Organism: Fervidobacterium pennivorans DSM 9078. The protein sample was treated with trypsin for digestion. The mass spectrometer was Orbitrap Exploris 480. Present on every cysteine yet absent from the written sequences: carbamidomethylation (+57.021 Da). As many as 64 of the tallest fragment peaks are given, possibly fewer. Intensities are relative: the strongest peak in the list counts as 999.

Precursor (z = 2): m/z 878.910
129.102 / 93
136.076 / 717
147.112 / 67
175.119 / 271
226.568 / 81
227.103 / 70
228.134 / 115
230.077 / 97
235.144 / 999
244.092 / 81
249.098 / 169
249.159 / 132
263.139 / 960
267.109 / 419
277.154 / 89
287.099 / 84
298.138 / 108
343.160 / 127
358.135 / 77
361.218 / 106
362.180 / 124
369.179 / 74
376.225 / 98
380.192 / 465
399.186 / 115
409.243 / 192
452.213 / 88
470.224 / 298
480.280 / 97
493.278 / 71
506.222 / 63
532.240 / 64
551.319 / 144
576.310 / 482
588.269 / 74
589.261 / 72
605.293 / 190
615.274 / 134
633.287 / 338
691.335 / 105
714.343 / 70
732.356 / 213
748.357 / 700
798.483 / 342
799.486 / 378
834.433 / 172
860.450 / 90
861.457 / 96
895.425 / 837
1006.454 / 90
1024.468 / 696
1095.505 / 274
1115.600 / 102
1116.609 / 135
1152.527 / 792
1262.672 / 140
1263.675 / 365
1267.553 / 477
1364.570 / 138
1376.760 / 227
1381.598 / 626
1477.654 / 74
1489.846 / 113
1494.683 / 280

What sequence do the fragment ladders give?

A precursor at m/z 878.910 with charge 2+ means a neutral mass of 1755.805 Da.

y series, read from the C-terminus, beginning at water plus a proton (19.018):
y1 175.119: +156.101 = R
y? 361.218: +186.099 = a gap that may be W, or S + V (this step gives no order)
y? 576.310: +215.092 = a gap that may be N + T, or Q + S (this step gives no order)
y? 691.335: +115.025 = D
y? 748.357: +57.022 = G
y? 895.425: +147.068 = F
y? 1024.468: +129.043 = E
y? 1095.505: +71.037 = A
y? 1152.527: +57.022 = G
y? 1267.553: +115.026 = D
y? 1381.598: +114.045 = N
y? 1494.683: +113.085 = L/I
Final y -> MH+: 262.13 = a gap that may be V + Y (this step gives no order)

b series (read from the N-terminus; start 1.007, a proton):
b2 263.139: +262.132 = a gap that may be V + Y (this step gives no order)
b3 376.225: +113.086 = L/I
b5 605.293: +229.068 = a gap that may be D + N (this step gives no order)

Together the steps give [262.132 Da]LNDGAEFGD[215.092 Da][186.099 Da]R, with each open stretch written as its mass. L = Leu or Ile.

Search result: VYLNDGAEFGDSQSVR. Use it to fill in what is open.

VY accounts for the 262.132 gap (calc. 262.132).
SQ accounts for the 215.092 gap (calc. 215.091).
SV accounts for the 186.099 gap (calc. 186.100).
Peptide mass: 1755.806 Da (calculated).

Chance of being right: 99%
Annotation:
m/z 136.076: Y immonium
m/z 175.119: y(1)
m/z 228.134: int(LN)
m/z 230.077: int(ND)
m/z 235.144: a(2)
m/z 244.092: int(DGA)
m/z 249.159: int(YL-28)
m/z 263.139: b(2)
m/z 277.154: int(YL)
m/z 287.099: int(NDG)
m/z 343.160: int(LND)
m/z 358.135: int(NDGA)
m/z 361.218: y(3)
m/z 376.225: b(3)
m/z 506.222: int(YLND)
m/z 576.310: y(5)
m/z 588.269: b(5)-17
m/z 605.293: b(5)
m/z 691.335: y(6)
m/z 748.357: y(7)
m/z 895.425: y(8)
m/z 1006.454: y(9)-18
m/z 1024.468: y(9)
m/z 1095.505: y(10)
m/z 1152.527: y(11)
m/z 1267.553: y(12)
m/z 1364.570: y(13)-17
m/z 1381.598: y(13)
m/z 1477.654: y(14)-17
m/z 1494.683: y(14)